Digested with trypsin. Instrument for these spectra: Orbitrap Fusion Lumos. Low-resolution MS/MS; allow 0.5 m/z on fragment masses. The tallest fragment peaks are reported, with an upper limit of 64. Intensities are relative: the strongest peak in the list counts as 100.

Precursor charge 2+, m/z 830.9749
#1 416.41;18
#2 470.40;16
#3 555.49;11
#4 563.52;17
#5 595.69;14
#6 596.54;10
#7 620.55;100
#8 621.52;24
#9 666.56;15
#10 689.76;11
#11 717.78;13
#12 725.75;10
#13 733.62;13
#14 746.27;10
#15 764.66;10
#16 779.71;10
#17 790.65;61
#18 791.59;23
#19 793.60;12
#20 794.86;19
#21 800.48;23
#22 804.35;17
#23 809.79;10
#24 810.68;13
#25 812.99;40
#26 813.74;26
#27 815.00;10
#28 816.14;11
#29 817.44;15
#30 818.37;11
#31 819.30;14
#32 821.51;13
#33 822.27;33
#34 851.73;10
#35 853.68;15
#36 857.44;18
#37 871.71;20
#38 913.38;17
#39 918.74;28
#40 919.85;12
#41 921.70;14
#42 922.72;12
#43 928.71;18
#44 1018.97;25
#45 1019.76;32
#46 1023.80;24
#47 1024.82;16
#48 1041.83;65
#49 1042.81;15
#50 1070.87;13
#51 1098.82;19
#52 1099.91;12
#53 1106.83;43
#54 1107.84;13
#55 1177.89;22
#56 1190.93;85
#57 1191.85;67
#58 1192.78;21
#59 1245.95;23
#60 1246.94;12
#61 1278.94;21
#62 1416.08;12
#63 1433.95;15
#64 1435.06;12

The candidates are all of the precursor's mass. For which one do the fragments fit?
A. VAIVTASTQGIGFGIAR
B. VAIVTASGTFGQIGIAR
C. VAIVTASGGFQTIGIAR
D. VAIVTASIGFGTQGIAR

A, that is, VAIVTASTQGIGFGIAR. Count of matched b and y ions: 19 for A, 11 for B, 10 for C and 10 for D.

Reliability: confident
Peak labels:
- y4, 416.41
- b6, 555.49
- y5, 563.52
- y6, 620.55
- y6 iso1, 621.52
- y14 2+, 689.76
- y7, 733.62
- y15 2+, 746.27
- y8, 790.65
- y8 iso1, 791.59
- parent-H2O 2+, 822.27
- b9-H2O, 853.68
- b9, 871.71
- y9, 918.74
- y9 iso1, 919.85
- b10, 928.71
- y10, 1019.76
- b11-H2O, 1023.80
- b11, 1041.83
- b11 iso1, 1042.81
- a12, 1070.87
- b12, 1098.82
- b12 iso1, 1099.91
- y11, 1106.83
- y11 iso1, 1107.84
- y12, 1177.89
- b13, 1245.95
- b13 iso1, 1246.94
- y13, 1278.94
- b15, 1416.08